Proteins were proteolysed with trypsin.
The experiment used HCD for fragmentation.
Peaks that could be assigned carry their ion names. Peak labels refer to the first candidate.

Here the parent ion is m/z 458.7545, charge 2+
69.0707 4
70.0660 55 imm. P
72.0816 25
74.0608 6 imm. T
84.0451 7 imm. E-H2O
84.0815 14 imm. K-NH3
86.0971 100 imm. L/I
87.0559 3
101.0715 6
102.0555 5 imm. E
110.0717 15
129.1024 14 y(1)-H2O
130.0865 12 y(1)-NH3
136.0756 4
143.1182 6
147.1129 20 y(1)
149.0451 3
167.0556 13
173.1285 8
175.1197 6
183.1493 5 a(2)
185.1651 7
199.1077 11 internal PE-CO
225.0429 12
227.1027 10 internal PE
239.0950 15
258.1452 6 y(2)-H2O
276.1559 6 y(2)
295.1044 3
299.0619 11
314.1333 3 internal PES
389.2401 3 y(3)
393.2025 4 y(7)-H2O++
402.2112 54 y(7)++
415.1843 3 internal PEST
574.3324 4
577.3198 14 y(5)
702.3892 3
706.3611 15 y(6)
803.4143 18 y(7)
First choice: IPESTLEK
Probability: 99%
PTMs: none; Monoisotopic mass: 915.4913 Da; Precursor mass error: +3.4 ppm; Matched intensity: 72%; Bond coverage: 6 of 7; Residues whose order the peaks leave open: S4-T5